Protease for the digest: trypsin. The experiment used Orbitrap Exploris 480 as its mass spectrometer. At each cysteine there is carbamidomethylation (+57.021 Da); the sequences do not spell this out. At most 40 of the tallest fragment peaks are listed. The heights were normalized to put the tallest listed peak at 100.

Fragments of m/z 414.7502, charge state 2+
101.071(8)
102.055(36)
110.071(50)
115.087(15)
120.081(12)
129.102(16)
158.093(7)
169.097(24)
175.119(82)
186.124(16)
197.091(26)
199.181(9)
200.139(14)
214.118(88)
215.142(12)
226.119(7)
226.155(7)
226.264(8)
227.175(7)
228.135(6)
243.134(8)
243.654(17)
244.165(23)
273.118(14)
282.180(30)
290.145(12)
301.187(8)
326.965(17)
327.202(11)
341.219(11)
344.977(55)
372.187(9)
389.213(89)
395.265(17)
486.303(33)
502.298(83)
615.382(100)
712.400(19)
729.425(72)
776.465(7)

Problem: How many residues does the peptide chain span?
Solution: 7 residues long.

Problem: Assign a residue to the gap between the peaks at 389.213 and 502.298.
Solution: The two peaks differ by 113.085; this matches leucine or isoleucine (L/I), residue mass 113.084.

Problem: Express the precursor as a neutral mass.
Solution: The expression (m/z − 1.00728) × 2 evaluates to 827.486 Da.

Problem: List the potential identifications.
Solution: VNLLVDR (confident, 99%)

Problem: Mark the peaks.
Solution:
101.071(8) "n/a"
102.055(36) "n/a"
110.071(50) "n/a"
115.087(15) "n/a"
120.081(12) "n/a"
129.102(16) "n/a"
158.093(7) "y1-NH3"
169.097(24) "n/a"
175.119(82) "y1"
186.124(16) "a2"
197.091(26) "b2-NH3"
199.181(9) "internal LL-CO"
200.139(14) "internal NL-CO"
214.118(88) "b2"
215.142(12) "n/a"
226.119(7) "n/a"
226.155(7) "n/a"
226.264(8) "n/a"
227.175(7) "internal LL"
228.135(6) "internal NL"
243.134(8) "n/a"
243.654(17) "n/a"
244.165(23) "n/a"
273.118(14) "y2-NH3"
282.180(30) "n/a"
290.145(12) "y2"
301.187(8) "n/a"
326.965(17) "n/a"
327.202(11) "b3"
341.219(11) "internal NLL"
344.977(55) "n/a"
372.187(9) "y3-NH3"
389.213(89) "y3"
395.265(17) "n/a"
486.303(33) "n/a"
502.298(83) "y4"
615.382(100) "y5"
712.400(19) "y6-NH3"
729.425(72) "y6"
776.465(7) "n/a"

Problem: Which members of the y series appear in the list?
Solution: y1, y2, y3, y4, y5 and y6.

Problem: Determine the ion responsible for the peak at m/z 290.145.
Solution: The signal at m/z 290.145 corresponds to y2, namely the last 2 residues (DR), charge 1+.

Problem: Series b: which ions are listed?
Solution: b2 and b3.